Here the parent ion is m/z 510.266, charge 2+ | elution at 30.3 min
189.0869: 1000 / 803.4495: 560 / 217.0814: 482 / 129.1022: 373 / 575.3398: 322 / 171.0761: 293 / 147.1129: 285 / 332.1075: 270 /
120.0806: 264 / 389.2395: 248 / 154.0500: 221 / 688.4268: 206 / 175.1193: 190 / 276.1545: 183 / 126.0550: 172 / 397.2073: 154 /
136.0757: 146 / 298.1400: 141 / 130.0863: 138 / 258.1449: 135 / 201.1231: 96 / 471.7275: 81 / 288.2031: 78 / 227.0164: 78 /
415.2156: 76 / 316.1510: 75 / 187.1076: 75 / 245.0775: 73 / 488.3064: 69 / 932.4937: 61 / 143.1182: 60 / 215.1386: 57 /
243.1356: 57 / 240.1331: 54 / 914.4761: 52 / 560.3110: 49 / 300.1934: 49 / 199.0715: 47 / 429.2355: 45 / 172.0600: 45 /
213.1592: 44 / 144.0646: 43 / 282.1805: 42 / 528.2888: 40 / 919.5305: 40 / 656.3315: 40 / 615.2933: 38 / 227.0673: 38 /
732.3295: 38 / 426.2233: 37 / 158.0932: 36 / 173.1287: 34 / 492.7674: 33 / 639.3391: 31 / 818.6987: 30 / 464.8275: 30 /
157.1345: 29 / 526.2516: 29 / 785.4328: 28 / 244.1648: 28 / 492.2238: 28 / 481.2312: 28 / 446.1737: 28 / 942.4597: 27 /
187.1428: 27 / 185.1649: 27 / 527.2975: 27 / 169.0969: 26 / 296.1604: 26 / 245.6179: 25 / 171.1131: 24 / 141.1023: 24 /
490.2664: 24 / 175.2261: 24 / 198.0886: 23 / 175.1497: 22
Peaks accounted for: y1-H2O (129.1022), y1-NH3 (130.0863), y1 (147.1129), internal SV-H2O (169.0969), internal LS-CO (173.1287), internal VL-CO (185.1649), internal SV (187.1076), a2 (189.0869), b2-H2O (199.0715), internal LS (201.1231), internal VL (213.1592), internal LE-CO (215.1386), b2 (217.0814), internal ED-H2O (227.0673), internal LE (243.1356), internal ED (245.0775), y2-H2O (258.1449), y2 (276.1545), internal LSV-H2O (282.1805), internal DLS-H2O (298.1400), internal LSV (300.1934), internal DLS (316.1510), b3 (332.1075), y3 (389.2395), internal DLSV (415.2156), internal SVLE (429.2355), y4 (488.3064), y5 (575.3398), y6 (688.4268), y7-H2O (785.4328), y7 (803.4495), y8-H2O (914.4761), y8 (932.4937)
Top hit: SEDLSVLEK - 0.99
Modified residues: none; Monoisotopic mass: 1018.5183 Da; Explained intensity: 66%; From protein: G patch domain-containing protein 11 (GPATCH11, Q8N954); Taxon: Homo sapiens; Neutral mass: 1018.517 Da

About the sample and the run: Species: Homo sapiens. Proteolytic enzyme: trypsin. Data were collected with HCD fragmentation on Orbitrap Exploris 480.